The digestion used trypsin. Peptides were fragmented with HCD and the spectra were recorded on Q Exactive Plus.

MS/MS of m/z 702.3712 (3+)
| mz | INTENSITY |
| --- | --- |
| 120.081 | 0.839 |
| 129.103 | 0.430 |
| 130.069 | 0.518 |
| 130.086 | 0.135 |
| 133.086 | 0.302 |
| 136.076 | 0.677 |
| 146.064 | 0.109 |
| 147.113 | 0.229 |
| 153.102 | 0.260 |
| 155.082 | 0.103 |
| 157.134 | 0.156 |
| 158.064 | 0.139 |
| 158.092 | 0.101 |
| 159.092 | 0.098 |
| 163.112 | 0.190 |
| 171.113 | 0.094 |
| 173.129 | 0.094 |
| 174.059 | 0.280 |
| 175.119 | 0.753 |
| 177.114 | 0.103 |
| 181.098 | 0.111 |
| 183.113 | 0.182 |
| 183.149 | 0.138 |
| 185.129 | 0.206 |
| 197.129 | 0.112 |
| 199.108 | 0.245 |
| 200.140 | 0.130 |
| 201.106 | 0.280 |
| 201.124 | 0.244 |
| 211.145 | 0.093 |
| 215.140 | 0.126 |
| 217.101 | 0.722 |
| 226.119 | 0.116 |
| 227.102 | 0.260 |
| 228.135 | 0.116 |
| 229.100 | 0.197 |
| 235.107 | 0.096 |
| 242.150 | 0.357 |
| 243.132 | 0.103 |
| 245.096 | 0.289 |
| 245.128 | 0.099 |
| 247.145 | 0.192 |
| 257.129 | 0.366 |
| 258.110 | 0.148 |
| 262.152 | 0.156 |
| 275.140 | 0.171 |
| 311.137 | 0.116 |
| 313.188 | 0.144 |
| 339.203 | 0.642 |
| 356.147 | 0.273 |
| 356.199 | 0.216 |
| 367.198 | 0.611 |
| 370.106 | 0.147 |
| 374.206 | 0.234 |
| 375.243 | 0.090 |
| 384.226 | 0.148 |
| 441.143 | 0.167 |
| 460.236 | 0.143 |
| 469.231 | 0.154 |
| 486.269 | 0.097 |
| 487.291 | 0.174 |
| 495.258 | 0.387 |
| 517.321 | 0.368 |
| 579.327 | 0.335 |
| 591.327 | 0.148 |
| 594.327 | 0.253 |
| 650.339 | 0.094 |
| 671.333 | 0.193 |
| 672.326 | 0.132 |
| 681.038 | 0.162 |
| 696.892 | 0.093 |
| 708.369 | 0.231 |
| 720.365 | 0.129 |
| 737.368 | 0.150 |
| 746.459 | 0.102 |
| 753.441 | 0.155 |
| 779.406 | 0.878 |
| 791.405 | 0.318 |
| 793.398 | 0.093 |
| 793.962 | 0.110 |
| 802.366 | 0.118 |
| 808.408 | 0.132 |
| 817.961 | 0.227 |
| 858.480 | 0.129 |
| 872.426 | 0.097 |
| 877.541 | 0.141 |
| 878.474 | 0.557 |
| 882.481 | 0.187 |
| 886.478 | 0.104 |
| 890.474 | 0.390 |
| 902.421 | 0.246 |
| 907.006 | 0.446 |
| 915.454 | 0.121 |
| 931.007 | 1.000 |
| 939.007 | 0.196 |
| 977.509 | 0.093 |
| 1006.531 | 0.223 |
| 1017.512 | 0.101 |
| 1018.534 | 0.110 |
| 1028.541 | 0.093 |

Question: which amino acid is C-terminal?
Arginine, R.

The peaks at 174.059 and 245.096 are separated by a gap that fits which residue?
The spacing of 71.037 matches alanine (A), whose residue mass is 71.037.

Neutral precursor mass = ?
Result 2104.092 Da; calc: (m/z − 1.00728) × 3.

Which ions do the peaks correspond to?
175.119 [y1] | 877.541 [y7] | 517.321 [y8++] | 696.892 [y11++] | 753.441 [y12++] | 817.961 [y13++] | 882.481 [y14++] | 931.007 [y15++] | 174.059 [b1] | 245.096 [b2] | 793.398 [b13++] | 158.092 [y1-NH3] | 181.098 [b2-CH4SO] | 146.064 [a1] | 217.101 [a2] | 681.038 [p-CH4SO+++] | 356.147 [int. PEE] | 469.231 [int. PEEI] | 120.081 [immonium F]

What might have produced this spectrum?
[Delta:H(2)C(2)]-M[Oxidation]APEEIIMDRPFLFVVR (confidence 90%)

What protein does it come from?
Plasminogen activator inhibitor 1 (SERPINE1, P05121), residues 370 to 386.

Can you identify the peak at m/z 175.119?
That's y1 at m/z 175.119, in other words the last residue (R), charge 1+.

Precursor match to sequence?
Error +3.2 ppm vs. calculated m/z 702.3689.

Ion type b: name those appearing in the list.
b1, b2 and b13.